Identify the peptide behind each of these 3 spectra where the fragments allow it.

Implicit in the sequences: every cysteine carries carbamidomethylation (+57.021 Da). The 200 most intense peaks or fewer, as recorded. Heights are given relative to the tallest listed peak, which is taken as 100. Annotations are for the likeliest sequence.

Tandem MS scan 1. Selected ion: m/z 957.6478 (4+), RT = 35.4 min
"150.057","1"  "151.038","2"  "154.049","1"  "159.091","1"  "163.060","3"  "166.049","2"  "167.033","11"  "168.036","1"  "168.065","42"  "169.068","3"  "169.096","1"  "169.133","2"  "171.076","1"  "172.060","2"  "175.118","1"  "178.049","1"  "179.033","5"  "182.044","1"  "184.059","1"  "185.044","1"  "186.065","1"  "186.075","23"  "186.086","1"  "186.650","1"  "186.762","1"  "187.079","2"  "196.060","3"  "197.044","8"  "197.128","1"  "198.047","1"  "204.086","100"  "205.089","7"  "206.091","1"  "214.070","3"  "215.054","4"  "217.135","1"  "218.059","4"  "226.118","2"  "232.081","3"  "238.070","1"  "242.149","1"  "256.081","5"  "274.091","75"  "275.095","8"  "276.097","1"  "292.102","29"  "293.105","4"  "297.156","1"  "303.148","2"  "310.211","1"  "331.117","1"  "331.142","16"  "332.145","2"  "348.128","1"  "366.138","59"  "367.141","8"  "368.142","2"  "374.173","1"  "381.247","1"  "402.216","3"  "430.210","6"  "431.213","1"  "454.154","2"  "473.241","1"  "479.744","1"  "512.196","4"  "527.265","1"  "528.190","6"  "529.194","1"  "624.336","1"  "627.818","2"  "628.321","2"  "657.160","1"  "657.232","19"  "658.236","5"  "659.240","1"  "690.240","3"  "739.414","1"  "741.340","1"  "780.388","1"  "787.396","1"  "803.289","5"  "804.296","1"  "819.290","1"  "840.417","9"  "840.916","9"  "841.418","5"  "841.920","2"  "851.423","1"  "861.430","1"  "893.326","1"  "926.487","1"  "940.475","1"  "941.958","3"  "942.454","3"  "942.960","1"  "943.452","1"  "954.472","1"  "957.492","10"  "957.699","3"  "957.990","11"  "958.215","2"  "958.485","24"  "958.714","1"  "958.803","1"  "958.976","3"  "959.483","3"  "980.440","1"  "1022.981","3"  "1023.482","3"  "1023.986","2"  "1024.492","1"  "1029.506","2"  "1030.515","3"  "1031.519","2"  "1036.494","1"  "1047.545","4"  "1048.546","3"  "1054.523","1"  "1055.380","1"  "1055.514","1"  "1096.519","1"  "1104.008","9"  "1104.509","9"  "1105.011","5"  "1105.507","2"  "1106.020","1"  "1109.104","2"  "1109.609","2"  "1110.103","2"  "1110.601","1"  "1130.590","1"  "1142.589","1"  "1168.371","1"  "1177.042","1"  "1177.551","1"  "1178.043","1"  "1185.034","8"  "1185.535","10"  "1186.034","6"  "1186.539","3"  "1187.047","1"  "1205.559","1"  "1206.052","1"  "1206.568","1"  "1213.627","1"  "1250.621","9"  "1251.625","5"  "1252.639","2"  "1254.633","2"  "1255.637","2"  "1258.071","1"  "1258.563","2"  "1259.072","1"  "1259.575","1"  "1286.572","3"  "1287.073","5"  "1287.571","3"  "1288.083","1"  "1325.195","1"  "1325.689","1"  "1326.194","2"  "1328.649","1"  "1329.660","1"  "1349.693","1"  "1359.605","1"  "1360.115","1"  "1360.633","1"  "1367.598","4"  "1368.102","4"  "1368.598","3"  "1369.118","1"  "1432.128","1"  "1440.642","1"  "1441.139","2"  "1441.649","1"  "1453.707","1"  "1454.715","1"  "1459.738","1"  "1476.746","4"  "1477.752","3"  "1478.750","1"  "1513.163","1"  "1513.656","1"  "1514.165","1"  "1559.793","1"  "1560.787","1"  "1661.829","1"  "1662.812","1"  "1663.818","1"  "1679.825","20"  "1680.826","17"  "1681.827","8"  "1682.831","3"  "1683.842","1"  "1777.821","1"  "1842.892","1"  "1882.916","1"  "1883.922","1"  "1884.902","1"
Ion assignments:
y7	851.42
y9	1047.55
b2	218.06
b3	331.14
b4	430.21
y9-NH3	1030.52
a3	303.15
a4	402.22
HexNAc-2H2O oxonium	168.07
HexNAc-H2O oxonium	186.08
HexNAc oxonium	204.09
NeuAc-H2O oxonium	274.09
NeuAc oxonium	292.10
HexHexNAc oxonium	366.14
HexHexNAcFuc oxonium	512.20
Hex2HexNAc oxonium	528.19
HexHexNAcNeuAc oxonium	657.23
Y1^2	840.42
Y2^2	941.96
Y3^2	1022.98
Y4^2	1104.01
Y5^2	1185.03
Y0	1476.75
Y1	1679.83
Y2	1882.92
internal VP-CO	169.13
internal VP	197.13
internal LVP	310.21
internal PVLA	381.25
internal PVLAEN	624.34
HexNAc-2H2O oxonium iso1	169.07
HexNAc oxonium iso1	205.09
HexNAc oxonium iso2	206.09
NeuAc-H2O oxonium iso1	275.10
NeuAc-H2O oxonium iso2	276.10
NeuAc oxonium iso1	293.11
b3 iso1	332.15
HexHexNAc oxonium iso1	367.14
HexHexNAc oxonium iso2	368.14
b4 iso1	431.21
Hex2HexNAc oxonium iso1	529.19
HexHexNAcNeuAc oxonium iso1	658.24
HexHexNAcNeuAc oxonium iso2	659.24
Y1^2 iso1	840.92
Y1^2 iso2	841.42
Y1^2 iso3	841.92
Y2^2 iso1	942.45
Y2^2 iso2	942.96
Y3^2 iso1	1023.48
Y3^2 iso2	1023.99
Y3^2 iso3	1024.49
y9-NH3 iso1	1031.52
y9 iso1	1048.55
Y4^2 iso1	1104.51
Y4^2 iso2	1105.01
Y4^2 iso3	1105.51
Y5^2 iso1	1185.54
Y5^2 iso2	1186.03
Y5^2 iso3	1186.54
Y0 iso1	1477.75
Y0 iso2	1478.75
Y1 iso1	1680.83
Y1 iso2	1681.83
Y1 iso3	1682.83
Y2 iso1	1883.92
Putative peptide: CGLVPVLAENYN(HexNAc4Hex5Fuc1NeuAc2)K
Certainty: 0.90
Not ruled out: none found

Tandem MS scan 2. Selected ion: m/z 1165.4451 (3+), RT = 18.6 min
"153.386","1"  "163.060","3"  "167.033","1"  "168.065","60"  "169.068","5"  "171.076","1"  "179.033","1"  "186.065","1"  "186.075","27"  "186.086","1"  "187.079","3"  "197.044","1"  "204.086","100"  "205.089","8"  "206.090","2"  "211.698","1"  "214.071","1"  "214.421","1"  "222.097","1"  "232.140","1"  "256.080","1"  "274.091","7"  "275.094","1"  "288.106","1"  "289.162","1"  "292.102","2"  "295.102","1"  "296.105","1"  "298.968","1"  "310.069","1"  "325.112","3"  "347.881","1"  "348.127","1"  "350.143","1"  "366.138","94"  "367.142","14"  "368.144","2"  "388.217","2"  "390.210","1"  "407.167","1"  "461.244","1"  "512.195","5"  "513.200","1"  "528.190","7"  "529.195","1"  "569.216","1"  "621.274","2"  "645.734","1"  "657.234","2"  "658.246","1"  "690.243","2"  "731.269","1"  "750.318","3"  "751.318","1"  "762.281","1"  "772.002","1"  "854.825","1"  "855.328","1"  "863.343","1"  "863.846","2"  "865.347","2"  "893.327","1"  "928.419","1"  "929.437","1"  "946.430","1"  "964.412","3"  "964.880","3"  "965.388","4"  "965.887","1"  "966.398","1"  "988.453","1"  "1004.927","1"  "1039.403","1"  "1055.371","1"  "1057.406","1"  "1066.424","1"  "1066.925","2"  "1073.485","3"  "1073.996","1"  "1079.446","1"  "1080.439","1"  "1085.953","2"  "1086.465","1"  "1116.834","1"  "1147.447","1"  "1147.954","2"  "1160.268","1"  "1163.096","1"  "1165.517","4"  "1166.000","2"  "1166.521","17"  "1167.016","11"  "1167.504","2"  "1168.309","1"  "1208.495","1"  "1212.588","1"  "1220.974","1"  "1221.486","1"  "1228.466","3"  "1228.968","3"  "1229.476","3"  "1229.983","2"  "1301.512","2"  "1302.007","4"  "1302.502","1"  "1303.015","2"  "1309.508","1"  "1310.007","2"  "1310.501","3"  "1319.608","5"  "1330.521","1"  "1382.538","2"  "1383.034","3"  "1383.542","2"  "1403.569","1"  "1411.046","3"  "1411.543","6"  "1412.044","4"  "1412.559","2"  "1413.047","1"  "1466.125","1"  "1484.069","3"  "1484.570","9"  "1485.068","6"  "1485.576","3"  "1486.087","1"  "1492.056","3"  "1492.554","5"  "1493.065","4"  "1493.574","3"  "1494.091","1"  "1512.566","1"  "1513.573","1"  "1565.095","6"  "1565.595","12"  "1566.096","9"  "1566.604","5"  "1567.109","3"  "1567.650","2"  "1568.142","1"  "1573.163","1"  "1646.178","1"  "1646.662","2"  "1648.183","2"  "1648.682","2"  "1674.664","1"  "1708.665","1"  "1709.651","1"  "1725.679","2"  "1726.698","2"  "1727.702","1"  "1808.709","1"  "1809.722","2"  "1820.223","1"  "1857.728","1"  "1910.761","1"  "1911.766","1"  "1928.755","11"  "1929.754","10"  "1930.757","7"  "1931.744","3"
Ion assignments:
y3	289.16
y6	621.27
y7	750.32
y8	865.35
y9	964.41
HexNAc-2H2O oxonium	168.07
HexNAc-H2O oxonium	186.08
HexNAc oxonium	204.09
HexHexNAc oxonium	366.14
HexHexNAcFuc oxonium	512.20
Hex2HexNAc oxonium	528.19
Y0^2	863.34
Y1^2	964.88
Y4^2	1228.47
Y5^2	1309.51
Y0	1725.68
Y1	1928.76
HexNAc-2H2O oxonium iso1	169.07
HexNAc-H2O oxonium iso1	187.08
HexNAc oxonium iso1	205.09
HexNAc oxonium iso2	206.09
HexHexNAc oxonium iso1	367.14
HexHexNAc oxonium iso2	368.14
HexHexNAcFuc oxonium iso1	513.20
Hex2HexNAc oxonium iso1	529.20
y7 iso1	751.32
Y0^2 iso1	863.85
Y1^2 iso1	965.39
Y1^2 iso2	965.89
Y4^2 iso1	1228.97
Y4^2 iso2	1229.48
Y4^2 iso3	1229.98
Y5^2 iso1	1310.01
Y5^2 iso2	1310.50
Y1 iso1	1929.75
Y1 iso2	1930.76
Y1 iso3	1931.74
Putative peptide: VNGSCEDVDECATGGR with an N-glycan of about 1769 Da, composition not settled
Certainty: 0.90
Not ruled out: none found

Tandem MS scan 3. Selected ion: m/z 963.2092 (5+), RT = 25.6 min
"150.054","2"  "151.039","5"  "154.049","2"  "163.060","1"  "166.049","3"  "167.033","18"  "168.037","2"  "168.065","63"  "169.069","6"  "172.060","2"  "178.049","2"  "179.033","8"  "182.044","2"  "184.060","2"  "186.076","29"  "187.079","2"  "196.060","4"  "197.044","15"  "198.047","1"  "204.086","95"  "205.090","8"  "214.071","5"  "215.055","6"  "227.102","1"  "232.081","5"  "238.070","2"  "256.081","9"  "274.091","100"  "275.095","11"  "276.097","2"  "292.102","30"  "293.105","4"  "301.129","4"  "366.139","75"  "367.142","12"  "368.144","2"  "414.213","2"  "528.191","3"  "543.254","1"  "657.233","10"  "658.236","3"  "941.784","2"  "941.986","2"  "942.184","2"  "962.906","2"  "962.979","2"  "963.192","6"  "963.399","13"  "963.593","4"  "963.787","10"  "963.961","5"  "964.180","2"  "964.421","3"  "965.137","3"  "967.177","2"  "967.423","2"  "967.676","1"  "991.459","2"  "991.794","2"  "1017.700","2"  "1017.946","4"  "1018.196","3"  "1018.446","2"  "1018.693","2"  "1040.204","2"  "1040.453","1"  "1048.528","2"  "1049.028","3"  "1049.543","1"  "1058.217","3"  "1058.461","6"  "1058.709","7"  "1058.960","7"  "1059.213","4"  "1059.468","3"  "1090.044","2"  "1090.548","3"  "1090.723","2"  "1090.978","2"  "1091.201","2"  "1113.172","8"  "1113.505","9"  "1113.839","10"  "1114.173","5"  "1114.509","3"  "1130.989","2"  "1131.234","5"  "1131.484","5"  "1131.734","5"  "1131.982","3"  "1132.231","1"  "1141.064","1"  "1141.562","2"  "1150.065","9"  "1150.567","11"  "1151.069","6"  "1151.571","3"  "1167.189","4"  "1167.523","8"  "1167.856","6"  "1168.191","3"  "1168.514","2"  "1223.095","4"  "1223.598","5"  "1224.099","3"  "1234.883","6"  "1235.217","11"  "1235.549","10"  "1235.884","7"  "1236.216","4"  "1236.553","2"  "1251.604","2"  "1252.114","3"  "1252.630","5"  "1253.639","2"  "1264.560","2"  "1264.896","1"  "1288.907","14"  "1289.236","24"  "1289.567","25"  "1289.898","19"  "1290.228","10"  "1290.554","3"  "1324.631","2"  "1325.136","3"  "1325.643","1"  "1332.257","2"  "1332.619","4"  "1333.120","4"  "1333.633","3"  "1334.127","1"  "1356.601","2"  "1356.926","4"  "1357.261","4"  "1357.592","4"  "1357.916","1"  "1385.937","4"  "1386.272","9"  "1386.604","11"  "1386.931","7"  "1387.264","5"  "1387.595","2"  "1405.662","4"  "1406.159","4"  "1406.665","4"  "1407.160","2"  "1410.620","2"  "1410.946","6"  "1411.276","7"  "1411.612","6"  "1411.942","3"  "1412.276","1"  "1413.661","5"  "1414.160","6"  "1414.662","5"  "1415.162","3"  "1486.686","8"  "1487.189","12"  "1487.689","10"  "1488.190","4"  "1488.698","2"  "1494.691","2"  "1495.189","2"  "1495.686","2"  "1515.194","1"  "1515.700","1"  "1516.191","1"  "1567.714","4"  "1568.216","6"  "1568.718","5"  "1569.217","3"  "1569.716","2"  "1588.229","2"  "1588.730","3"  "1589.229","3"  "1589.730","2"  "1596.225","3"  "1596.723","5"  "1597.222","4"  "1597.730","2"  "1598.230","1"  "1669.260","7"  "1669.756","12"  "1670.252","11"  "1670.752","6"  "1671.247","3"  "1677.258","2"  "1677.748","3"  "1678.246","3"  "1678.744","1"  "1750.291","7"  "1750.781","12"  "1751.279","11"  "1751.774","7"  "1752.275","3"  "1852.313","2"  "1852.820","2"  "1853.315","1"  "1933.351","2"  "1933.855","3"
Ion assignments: none
Putative peptide: no confident match

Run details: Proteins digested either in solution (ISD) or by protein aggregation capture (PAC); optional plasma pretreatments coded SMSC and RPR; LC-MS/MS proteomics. Proteins were cut into peptides with trypsin. MS2 fragmentation method: HCD.